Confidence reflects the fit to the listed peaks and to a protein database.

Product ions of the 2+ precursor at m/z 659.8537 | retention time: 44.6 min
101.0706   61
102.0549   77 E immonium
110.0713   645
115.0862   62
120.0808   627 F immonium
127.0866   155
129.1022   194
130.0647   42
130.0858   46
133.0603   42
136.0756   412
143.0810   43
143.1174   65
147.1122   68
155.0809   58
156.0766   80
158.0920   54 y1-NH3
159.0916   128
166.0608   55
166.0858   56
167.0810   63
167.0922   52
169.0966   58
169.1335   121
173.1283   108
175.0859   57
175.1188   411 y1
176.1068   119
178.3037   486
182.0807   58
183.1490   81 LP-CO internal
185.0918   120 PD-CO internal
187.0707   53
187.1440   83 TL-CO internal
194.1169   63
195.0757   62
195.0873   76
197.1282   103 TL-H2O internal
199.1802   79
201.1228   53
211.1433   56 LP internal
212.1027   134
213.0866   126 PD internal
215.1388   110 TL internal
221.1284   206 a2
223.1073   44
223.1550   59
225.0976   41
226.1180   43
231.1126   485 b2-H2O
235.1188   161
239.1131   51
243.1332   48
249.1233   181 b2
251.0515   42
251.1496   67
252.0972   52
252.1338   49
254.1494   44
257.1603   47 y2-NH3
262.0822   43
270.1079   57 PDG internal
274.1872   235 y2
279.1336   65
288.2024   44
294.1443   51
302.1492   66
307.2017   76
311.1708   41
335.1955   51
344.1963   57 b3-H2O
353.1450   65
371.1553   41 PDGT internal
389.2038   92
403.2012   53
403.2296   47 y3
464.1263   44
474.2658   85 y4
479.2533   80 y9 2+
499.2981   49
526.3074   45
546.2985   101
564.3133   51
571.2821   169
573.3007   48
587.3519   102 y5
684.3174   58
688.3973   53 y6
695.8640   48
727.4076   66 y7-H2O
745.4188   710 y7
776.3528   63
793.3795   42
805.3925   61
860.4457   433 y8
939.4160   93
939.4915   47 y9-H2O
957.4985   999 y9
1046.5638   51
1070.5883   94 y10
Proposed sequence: FTLPDGTLAEVR
Confidence in the match: almost certain, 99%
Modified residues: none
Precursor error: -0.0 ppm
Bond coverage: 10 of 11
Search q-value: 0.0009
From protein: Uncharacterized protein (O3P69_013655, A0AAW0SQJ4)
Organism: Scylla paramamosain
Measured neutral mass: 1317.693 Da

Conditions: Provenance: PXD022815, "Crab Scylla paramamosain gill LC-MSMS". The sample is from Scylla paramamosain. Gill proteins extracted with 8 M urea and sonication, cleaned up, separated by SDS-PAGE in five fractions, in-gel trypsin digestion, fractions pooled; C18 nanoLC with 194 min gradient on Orbitrap Fusion Lumos, DDA HCD; MaxQuant LFQ. Cleaved with trypsin. Measured on Orbitrap Fusion Lumos (HCD).